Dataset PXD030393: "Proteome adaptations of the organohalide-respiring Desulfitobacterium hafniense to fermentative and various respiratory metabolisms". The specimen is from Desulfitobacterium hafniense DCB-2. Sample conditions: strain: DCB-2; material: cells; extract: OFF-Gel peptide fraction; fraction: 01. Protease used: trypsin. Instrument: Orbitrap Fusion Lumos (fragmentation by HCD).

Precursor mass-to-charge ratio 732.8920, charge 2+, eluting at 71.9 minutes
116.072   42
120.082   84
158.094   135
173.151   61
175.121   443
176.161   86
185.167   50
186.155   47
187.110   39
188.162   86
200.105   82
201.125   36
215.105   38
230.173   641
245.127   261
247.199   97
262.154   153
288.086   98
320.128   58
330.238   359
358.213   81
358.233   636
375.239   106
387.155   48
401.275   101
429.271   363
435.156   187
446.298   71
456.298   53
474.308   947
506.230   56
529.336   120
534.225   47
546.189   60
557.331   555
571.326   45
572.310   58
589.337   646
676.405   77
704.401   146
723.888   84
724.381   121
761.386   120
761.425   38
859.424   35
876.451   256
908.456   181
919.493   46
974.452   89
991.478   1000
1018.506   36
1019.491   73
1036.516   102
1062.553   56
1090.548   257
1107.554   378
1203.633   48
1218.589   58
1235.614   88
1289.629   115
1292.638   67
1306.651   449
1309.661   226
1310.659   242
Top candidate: [TMT6plex]-QAQFGDDVISR
Estimated probability: 0.99
Next best: none
Modified residues: a TMT 6/10/11-plex tag on the N-terminus
Theoretical neutral mass: 1463.7571 Da
Bond coverage: 10 of 10
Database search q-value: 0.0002
Taxon: Desulfitobacterium hafniense
Precursor neutral mass: 1463.769 Da
Order not shown by the fragments: none
Annotated peaks:
y1 +R 175.121
y2 +S 262.154
y3 +I 375.239
y4 +V 474.308
y5 +D 589.337
y7 +GD 761.386
y8 +F 908.456
y9 +Q 1036.516
y10 +A 1107.554
b1 +[TMT6plex]-Q 358.233
b2 +A 429.271
b3 +Q 557.331
b4 +F 704.401
b5 +G 761.425
b6 +D 876.451
b7 +D 991.478
b8 +V 1090.548
b9 +I 1203.633
y1-NH3 158.094
y2-NH3 245.127
y3-NH3 358.213
y4-H2O 456.298
y5-H2O 571.326
y5-NH3 572.310
y9-H2O 1018.506
y9-NH3 1019.491
b6-NH3 859.424
b7-NH3 974.452
a1 330.238
a2 401.275
a3 529.336
a4 676.405
a8 1062.553
p-H2O(2+) 723.888
p-NH3(2+) 724.381
internal DV-CO 187.110
internal AQ 200.105
internal IS 201.125
internal DV 215.105
internal GDD 288.086
internal FGD 320.128
internal GDDV 387.155
internal FGDD 435.156
immonium F 120.082
tag ion 230.173